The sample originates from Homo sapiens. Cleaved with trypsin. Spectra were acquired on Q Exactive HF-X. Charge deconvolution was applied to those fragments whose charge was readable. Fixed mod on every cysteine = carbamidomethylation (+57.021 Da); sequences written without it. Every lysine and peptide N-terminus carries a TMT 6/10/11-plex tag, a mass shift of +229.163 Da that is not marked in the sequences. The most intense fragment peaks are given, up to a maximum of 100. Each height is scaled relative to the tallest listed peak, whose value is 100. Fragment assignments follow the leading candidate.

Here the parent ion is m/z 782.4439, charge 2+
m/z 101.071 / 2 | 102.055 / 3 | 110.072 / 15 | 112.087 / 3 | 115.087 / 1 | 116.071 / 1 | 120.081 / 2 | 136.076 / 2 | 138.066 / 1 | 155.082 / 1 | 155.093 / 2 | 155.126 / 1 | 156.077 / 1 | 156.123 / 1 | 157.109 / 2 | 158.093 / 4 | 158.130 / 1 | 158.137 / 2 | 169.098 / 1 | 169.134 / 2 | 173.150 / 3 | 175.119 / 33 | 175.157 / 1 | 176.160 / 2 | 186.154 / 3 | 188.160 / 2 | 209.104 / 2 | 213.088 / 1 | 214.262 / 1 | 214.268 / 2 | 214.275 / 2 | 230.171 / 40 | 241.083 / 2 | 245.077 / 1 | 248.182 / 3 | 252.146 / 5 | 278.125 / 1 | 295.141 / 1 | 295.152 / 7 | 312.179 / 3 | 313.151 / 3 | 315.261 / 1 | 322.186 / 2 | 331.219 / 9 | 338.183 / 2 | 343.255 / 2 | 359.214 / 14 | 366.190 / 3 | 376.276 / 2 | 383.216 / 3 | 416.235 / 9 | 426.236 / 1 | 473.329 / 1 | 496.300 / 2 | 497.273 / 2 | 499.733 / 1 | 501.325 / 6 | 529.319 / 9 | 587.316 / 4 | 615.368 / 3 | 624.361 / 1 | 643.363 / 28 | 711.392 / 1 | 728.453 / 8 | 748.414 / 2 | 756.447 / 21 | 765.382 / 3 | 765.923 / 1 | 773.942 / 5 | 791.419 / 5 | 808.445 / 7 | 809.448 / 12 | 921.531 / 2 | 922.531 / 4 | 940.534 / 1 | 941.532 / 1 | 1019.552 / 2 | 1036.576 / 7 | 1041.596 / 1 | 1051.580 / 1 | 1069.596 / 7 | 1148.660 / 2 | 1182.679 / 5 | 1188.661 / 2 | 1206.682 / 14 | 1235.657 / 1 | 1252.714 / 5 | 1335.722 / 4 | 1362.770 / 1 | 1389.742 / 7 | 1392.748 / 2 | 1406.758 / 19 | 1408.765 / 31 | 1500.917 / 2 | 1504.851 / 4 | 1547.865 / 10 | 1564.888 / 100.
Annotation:
101.071	imm. Q
102.055	imm. E
110.072	imm. H
112.087	imm. R-NH3
157.109	y1-H2O
158.093	y1-NH3
175.119	y1
230.171	cleaved tag
295.141	int(PSQ-H2O)
295.152	y2-NH3
312.179	y2
313.151	int(PSQ)
322.186	int(LAH)
331.219	a1
359.214	b1
366.190	y3-NH3
383.216	y3
416.235	b2
426.236	int(LPSQ)
496.300	y4
497.273	int(PSQLA)
501.325	a3
529.319	b3
615.368	a4
624.361	y5
643.363	b4
711.392	y6
728.453	a5
756.447	b5
791.419	y7-NH3
808.445	y7
921.531	y8
940.534	b7
941.532	b7 isotope
1148.660	y10
1188.661	y11-NH3
1252.714	b10
Interpretation: EGLNLPSQLAHR, probability 99%
Modifications: only the fixed ones; Elemental formula: C65[13C]4H115N20[15N]O20; Calculated mass: 1562.8732 Da; Precursor error: +0.0 ppm; Intensity explained: 46%; Order not fixed by the main ion series: none